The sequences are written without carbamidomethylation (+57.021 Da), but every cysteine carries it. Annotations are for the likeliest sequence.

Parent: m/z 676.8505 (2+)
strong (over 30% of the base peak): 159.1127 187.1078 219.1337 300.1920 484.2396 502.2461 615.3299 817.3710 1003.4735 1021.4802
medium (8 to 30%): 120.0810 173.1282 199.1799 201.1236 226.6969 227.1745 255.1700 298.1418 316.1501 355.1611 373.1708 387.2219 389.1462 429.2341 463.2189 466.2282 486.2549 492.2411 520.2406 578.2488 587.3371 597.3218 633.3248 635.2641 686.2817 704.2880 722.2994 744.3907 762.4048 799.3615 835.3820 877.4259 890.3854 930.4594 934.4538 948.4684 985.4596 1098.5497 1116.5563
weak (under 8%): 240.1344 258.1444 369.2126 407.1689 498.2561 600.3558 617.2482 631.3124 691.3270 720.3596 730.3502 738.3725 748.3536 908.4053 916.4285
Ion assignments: 219.1337 (y2), 738.3725 (y7), 187.1078 (b2), 300.1920 (b3), 387.2219 (b4), 502.2461 (b5), 615.3299 (b6), 762.4048 (b7), 877.4259 (b8), 934.4538 (b9), 1021.4802 (b10), 201.1236 (y2-H2O), 720.3596 (y7-H2O), 948.4684 (y9-H2O), 369.2126 (b4-H2O), 484.2396 (b5-H2O), 597.3218 (b6-H2O), 744.3907 (b7-H2O), 916.4285 (b9-H2O), 1003.4735 (b10-H2O), 1116.5563 (b11-H2O), 159.1127 (a2), 587.3371 (a6), 199.1799 (IL-CO internal), 227.1745 (IL internal), 240.1344 (GSI-H2O internal), 258.1444 (GSI internal), 298.1418 (ISD-H2O internal), 316.1501 (ISD internal), 373.1708 (DGSI internal), 429.2341 (ISDI internal), 463.2189 (SDIF internal), 120.0810 (F immonium)
Putative peptide: SVISDIFDGSILS
Chance of being right: 99%
Modifications: none
Share of listed intensity explained: 70%
Bonds covered: 10 of 12
Peptide ends: one end was not made by the enzyme
Residues the ladder does not order: S1-V2, L12-S13

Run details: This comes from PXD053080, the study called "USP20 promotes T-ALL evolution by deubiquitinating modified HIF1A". Source species: Homo sapiens. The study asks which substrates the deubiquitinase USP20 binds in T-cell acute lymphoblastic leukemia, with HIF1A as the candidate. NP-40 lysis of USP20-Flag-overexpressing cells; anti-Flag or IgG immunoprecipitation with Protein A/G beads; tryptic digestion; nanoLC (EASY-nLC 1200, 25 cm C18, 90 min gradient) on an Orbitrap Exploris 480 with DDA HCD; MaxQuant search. Recorded for this sample: material: cell lysate immunoprecipitate; genotype: USP20-Flag overexpression; treatment: anti-Flag (USP20-Flag) pull-down. The proteins were cleaved with trypsin. The instrument was Orbitrap Exploris 480. These are deconvoluted peaks, so an ion of higher charge, the precursor included, can appear at its 1+ m/z.